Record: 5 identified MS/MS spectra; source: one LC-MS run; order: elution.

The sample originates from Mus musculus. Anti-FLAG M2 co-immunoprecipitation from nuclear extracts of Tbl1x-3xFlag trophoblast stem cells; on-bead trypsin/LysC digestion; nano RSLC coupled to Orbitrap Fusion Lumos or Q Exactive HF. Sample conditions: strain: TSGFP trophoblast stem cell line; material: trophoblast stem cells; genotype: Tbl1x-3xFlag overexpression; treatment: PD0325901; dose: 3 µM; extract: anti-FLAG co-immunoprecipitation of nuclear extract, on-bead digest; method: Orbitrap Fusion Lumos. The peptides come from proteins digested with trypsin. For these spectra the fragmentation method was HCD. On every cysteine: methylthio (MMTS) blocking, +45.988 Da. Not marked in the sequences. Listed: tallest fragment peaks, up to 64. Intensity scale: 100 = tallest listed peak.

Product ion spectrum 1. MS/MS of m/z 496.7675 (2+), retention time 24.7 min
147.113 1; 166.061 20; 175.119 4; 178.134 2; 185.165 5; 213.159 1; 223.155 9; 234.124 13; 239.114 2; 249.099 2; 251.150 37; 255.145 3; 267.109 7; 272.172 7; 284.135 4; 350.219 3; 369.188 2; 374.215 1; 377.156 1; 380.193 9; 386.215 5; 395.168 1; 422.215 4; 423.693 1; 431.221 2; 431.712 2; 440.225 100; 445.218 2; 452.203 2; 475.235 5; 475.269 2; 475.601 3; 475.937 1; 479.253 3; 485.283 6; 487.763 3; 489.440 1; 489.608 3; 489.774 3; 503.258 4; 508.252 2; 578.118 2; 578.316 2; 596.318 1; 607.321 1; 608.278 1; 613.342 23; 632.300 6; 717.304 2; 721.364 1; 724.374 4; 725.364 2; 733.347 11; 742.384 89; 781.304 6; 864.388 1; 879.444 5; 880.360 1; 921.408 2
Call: IHEQVNPR
Probability correct: 99%
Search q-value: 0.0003
Organism: Mus musculus
Ions assigned:
147.113 1 "unassigned"; 166.061 20 "unassigned"; 175.119 4 "y1"; 178.134 2 "unassigned"; 185.165 5 "unassigned"; 213.159 1 "unassigned"; 223.155 9 "a2"; 234.124 13 "unassigned"; 239.114 2 "internal HE-CO"; 249.099 2 "internal HE-H2O"; 251.150 37 "b2"; 255.145 3 "y2-NH3"; 267.109 7 "internal HE"; 272.172 7 "y2"; 284.135 4 "unassigned"; 350.219 3 "unassigned"; 369.188 2 "y3-NH3"; 374.215 1 "unassigned"; 377.156 1 "internal HEQ-H2O"; 380.193 9 "b3"; 386.215 5 "y3"; 395.168 1 "internal HEQ"; 422.215 4 "unassigned"; 423.693 1 "unassigned"; 431.221 2 "y7-H2O²⁺"; 431.712 2 "y7-NH3²⁺"; 440.225 100 "y7²⁺"; 445.218 2 "unassigned"; 452.203 2 "unassigned"; 475.235 5 "unassigned"; 475.269 2 "unassigned"; 475.601 3 "unassigned"; 475.937 1 "unassigned"; 479.253 3 "unassigned"; 485.283 6 "y4"; 487.763 3 "precursor-H2O²⁺"; 489.440 1 "unassigned"; 489.608 3 "unassigned"; 489.774 3 "unassigned"; 503.258 4 "unassigned"; 508.252 2 "b4"; 578.118 2 "unassigned"; 578.316 2 "unassigned"; 596.318 1 "y5-NH3"; 607.321 1 "b5"; 608.278 1 "unassigned"; 613.342 23 "y5"; 632.300 6 "unassigned"; 717.304 2 "unassigned"; 721.364 1 "b6"; 724.374 4 "y6-H2O"; 725.364 2 "y6-NH3"; 733.347 11 "unassigned"; 742.384 89 "y6"; 781.304 6 "unassigned"; 864.388 1 "unassigned"; 879.444 5 "y7"; 880.360 1 "unassigned"; 921.408 2 "unassigned"

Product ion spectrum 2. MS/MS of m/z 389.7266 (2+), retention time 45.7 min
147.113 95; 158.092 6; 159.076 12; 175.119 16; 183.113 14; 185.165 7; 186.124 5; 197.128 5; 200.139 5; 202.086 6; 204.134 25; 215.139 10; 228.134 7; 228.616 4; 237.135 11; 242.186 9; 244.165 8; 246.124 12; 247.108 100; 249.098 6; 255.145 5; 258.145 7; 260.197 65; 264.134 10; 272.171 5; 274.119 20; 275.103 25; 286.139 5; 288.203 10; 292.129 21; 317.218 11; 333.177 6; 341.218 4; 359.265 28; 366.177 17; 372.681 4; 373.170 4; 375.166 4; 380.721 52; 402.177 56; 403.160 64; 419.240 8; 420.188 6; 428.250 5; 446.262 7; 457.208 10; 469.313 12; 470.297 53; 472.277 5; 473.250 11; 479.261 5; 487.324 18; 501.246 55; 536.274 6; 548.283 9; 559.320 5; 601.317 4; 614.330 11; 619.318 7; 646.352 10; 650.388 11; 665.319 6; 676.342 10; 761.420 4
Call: QYAGVLK
Probability correct: 95%
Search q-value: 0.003
Ions assigned:
147.113 95 "y1"; 158.092 6 "unassigned"; 159.076 12 "unassigned"; 175.119 16 "unassigned"; 183.113 14 "unassigned"; 185.165 7 "unassigned"; 186.124 5 "unassigned"; 197.128 5 "unassigned"; 200.139 5 "unassigned"; 202.086 6 "unassigned"; 204.134 25 "unassigned"; 215.139 10 "unassigned"; 228.134 7 "internal AGV"; 228.616 4 "unassigned"; 237.135 11 "unassigned"; 242.186 9 "y2-H2O"; 244.165 8 "y5²⁺"; 246.124 12 "unassigned"; 247.108 100 "unassigned"; 249.098 6 "unassigned"; 255.145 5 "unassigned"; 258.145 7 "unassigned"; 260.197 65 "y2"; 264.134 10 "a2"; 272.171 5 "unassigned"; 274.119 20 "b2-H2O"; 275.103 25 "b2-NH3"; 286.139 5 "unassigned"; 288.203 10 "unassigned"; 292.129 21 "b2"; 317.218 11 "unassigned"; 333.177 6 "unassigned"; 341.218 4 "internal AGVL"; 359.265 28 "y3"; 366.177 17 "unassigned"; 372.681 4 "unassigned"; 373.170 4 "unassigned"; 375.166 4 "unassigned"; 380.721 52 "precursor-H2O²⁺"; 402.177 56 "b4-H2O"; 403.160 64 "b4-NH3"; 419.240 8 "unassigned"; 420.188 6 "b4"; 428.250 5 "unassigned"; 446.262 7 "unassigned"; 457.208 10 "unassigned"; 469.313 12 "unassigned"; 470.297 53 "y5-NH3"; 472.277 5 "unassigned"; 473.250 11 "unassigned"; 479.261 5 "unassigned"; 487.324 18 "y5"; 501.246 55 "b5-H2O"; 536.274 6 "unassigned"; 548.283 9 "unassigned"; 559.320 5 "unassigned"; 601.317 4 "unassigned"; 614.330 11 "b6-H2O"; 619.318 7 "unassigned"; 646.352 10 "unassigned"; 650.388 11 "y6"; 665.319 6 "unassigned"; 676.342 10 "unassigned"; 761.420 4 "unassigned"

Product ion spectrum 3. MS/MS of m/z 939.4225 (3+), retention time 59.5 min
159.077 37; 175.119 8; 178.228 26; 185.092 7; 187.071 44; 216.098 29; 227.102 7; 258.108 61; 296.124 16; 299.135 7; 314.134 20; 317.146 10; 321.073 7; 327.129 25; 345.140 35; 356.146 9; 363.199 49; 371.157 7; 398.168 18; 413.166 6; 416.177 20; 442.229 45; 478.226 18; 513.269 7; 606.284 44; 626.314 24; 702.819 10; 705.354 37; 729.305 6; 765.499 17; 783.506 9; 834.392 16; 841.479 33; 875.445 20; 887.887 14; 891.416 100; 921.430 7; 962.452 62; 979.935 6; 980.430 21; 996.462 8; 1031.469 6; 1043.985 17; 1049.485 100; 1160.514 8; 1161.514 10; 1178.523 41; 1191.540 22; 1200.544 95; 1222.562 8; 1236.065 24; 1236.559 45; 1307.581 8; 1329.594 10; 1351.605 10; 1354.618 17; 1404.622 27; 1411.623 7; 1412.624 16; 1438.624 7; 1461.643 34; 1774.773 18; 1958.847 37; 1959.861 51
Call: SAGEAPSEKPSPSEGPEESAGEVQDTSR picked at isotope +1
Probability correct: 99%
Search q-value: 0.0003
Organism: Mus musculus
Ions assigned:
159.077 37 "b2"; 175.119 8 "y1"; 178.228 26 "unassigned"; 185.092 7 "internal PS"; 187.071 44 "internal GE"; 216.098 29 "b3"; 227.102 7 "internal PE"; 258.108 61 "internal AGE"; 296.124 16 "internal PSE-H2O"; 299.135 7 "unassigned"; 314.134 20 "internal PSE"; 317.146 10 "a4"; 321.073 7 "unassigned"; 327.129 25 "b4-H2O"; 345.140 35 "b4"; 356.146 9 "internal PEE"; 363.199 49 "y3"; 371.157 7 "internal PSEG"; 398.168 18 "b5-H2O"; 413.166 6 "internal EGPE"; 416.177 20 "b5"; 442.229 45 "internal PSEK"; 478.226 18 "y4"; 513.269 7 "unassigned"; 606.284 44 "y5"; 626.314 24 "internal PSEKPS"; 702.819 10 "y13²⁺"; 705.354 37 "y6"; 729.305 6 "b8"; 765.499 17 "unassigned"; 783.506 9 "unassigned"; 834.392 16 "y7"; 841.479 33 "unassigned"; 875.445 20 "unassigned"; 887.887 14 "y17²⁺"; 891.416 100 "y8"; 921.430 7 "unassigned"; 962.452 62 "y9"; 979.935 6 "y19²⁺"; 980.430 21 "y19²⁺ 13C"; 996.462 8 "unassigned"; 1031.469 6 "y10-H2O"; 1043.985 17 "y20²⁺"; 1049.485 100 "y10"; 1160.514 8 "y11-H2O"; 1161.514 10 "y11-H2O 13C"; 1178.523 41 "y11"; 1191.540 22 "y23-H2O²⁺"; 1200.544 95 "y23²⁺"; 1222.562 8 "unassigned"; 1236.065 24 "y24²⁺"; 1236.559 45 "y24²⁺ 13C"; 1307.581 8 "y12"; 1329.594 10 "unassigned"; 1351.605 10 "unassigned"; 1354.618 17 "b14"; 1404.622 27 "y13"; 1411.623 7 "b15"; 1412.624 16 "b15 13C"; 1438.624 7 "unassigned"; 1461.643 34 "y14"; 1774.773 18 "y17"; 1958.847 37 "y19"; 1959.861 51 "y19 13C"

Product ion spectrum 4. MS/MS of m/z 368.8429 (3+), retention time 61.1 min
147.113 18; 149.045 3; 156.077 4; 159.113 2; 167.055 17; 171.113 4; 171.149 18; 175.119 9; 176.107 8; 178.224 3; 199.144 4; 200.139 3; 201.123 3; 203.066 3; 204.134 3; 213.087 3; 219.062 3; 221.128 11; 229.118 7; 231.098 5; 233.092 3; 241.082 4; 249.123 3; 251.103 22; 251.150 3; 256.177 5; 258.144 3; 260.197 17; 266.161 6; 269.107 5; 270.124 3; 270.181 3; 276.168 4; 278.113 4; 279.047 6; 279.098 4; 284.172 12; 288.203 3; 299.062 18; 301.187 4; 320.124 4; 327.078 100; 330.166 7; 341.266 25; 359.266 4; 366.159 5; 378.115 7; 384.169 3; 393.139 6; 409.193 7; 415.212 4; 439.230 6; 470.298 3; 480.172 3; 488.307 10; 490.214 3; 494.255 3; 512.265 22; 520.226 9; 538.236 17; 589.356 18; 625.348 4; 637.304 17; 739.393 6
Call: SN(deam)YNLPMHK
Probability correct: 90%
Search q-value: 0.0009
Organism: Mus musculus
Ions assigned:
147.113 18 "y1"; 149.045 3 "unassigned"; 156.077 4 "unassigned"; 159.113 2 "unassigned"; 167.055 17 "unassigned"; 171.113 4 "unassigned"; 171.149 18 "unassigned"; 175.119 9 "unassigned"; 176.107 8 "unassigned"; 178.224 3 "unassigned"; 199.144 4 "unassigned"; 200.139 3 "unassigned"; 201.123 3 "unassigned"; 203.066 3 "b2"; 204.134 3 "unassigned"; 213.087 3 "unassigned"; 219.062 3 "unassigned"; 221.128 11 "unassigned"; 229.118 7 "unassigned"; 231.098 5 "unassigned"; 233.092 3 "unassigned"; 241.082 4 "unassigned"; 249.123 3 "unassigned"; 251.103 22 "unassigned"; 251.150 3 "unassigned"; 256.177 5 "unassigned"; 258.144 3 "unassigned"; 260.197 17 "unassigned"; 266.161 6 "y2-H2O"; 269.107 5 "unassigned"; 270.124 3 "unassigned"; 270.181 3 "unassigned"; 276.168 4 "unassigned"; 278.113 4 "unassigned"; 279.047 6 "unassigned"; 279.098 4 "unassigned"; 284.172 12 "y2"; 288.203 3 "unassigned"; 299.062 18 "unassigned"; 301.187 4 "unassigned"; 320.124 4 "unassigned"; 327.078 100 "unassigned"; 330.166 7 "unassigned"; 341.266 25 "unassigned"; 359.266 4 "unassigned"; 366.159 5 "unassigned"; 378.115 7 "unassigned"; 384.169 3 "unassigned"; 393.139 6 "unassigned"; 409.193 7 "unassigned"; 415.212 4 "y3"; 439.230 6 "unassigned"; 470.298 3 "unassigned"; 480.172 3 "b4"; 488.307 10 "unassigned"; 490.214 3 "unassigned"; 494.255 3 "y4-H2O"; 512.265 22 "y4"; 520.226 9 "unassigned"; 538.236 17 "unassigned"; 589.356 18 "unassigned"; 625.348 4 "y5"; 637.304 17 "unassigned"; 739.393 6 "y6"

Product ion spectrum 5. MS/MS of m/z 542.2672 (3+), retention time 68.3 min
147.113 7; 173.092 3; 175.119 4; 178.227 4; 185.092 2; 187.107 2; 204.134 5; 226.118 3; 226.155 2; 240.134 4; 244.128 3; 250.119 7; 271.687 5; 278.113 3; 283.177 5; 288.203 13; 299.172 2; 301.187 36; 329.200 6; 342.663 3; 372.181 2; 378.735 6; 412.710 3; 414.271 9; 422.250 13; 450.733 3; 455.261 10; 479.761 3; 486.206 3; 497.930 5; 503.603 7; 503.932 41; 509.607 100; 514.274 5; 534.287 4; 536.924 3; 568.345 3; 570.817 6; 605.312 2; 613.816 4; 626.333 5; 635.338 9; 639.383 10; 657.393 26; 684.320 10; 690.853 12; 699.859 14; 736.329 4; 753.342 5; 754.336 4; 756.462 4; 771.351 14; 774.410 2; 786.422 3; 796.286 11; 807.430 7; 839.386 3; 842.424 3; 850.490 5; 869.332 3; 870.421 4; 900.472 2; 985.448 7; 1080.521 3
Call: KEELS(ph)DSVDKLPGK
Probability correct: 99%
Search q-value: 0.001
Organism: Mus musculus
Ions assigned:
147.113 7 "y1"; 173.092 3 "unassigned"; 175.119 4 "unassigned"; 178.227 4 "unassigned"; 185.092 2 "b3-H2O²⁺"; 187.107 2 "y2-NH3"; 204.134 5 "y2"; 226.118 3 "unassigned"; 226.155 2 "unassigned"; 240.134 4 "b2-H2O"; 244.128 3 "internal DK"; 250.119 7 "unassigned"; 271.687 5 "y5²⁺"; 278.113 3 "unassigned"; 283.177 5 "y3-H2O"; 288.203 13 "unassigned"; 299.172 2 "unassigned"; 301.187 36 "y3"; 329.200 6 "y6²⁺"; 342.663 3 "b6-H3PO4²⁺"; 372.181 2 "unassigned"; 378.735 6 "y7²⁺"; 412.710 3 "unassigned"; 414.271 9 "y4"; 422.250 13 "y8²⁺"; 450.733 3 "unassigned"; 455.261 10 "unassigned"; 479.761 3 "y9²⁺"; 486.206 3 "unassigned"; 497.930 5 "unassigned"; 503.603 7 "unassigned"; 503.932 41 "unassigned"; 509.607 100 "precursor-H3PO4³⁺"; 514.274 5 "y10-H3PO4²⁺"; 534.287 4 "unassigned"; 536.924 3 "unassigned"; 568.345 3 "unassigned"; 570.817 6 "y11-H3PO4²⁺"; 605.312 2 "unassigned"; 613.816 4 "b11-H3PO4²⁺"; 626.333 5 "unassigned"; 635.338 9 "y12-H3PO4²⁺"; 639.383 10 "y6-H2O"; 657.393 26 "y6"; 684.320 10 "y12²⁺"; 690.853 12 "b13-H3PO4²⁺"; 699.859 14 "y13-H3PO4²⁺"; 736.329 4 "unassigned"; 753.342 5 "unassigned"; 754.336 4 "unassigned"; 756.462 4 "y7"; 771.351 14 "b7-H3PO4"; 774.410 2 "unassigned"; 786.422 3 "unassigned"; 796.286 11 "unassigned"; 807.430 7 "unassigned"; 839.386 3 "unassigned"; 842.424 3 "unassigned"; 850.490 5 "unassigned"; 869.332 3 "b7"; 870.421 4 "b8-H3PO4"; 900.472 2 "unassigned"; 985.448 7 "b9-H3PO4"; 1080.521 3 "unassigned"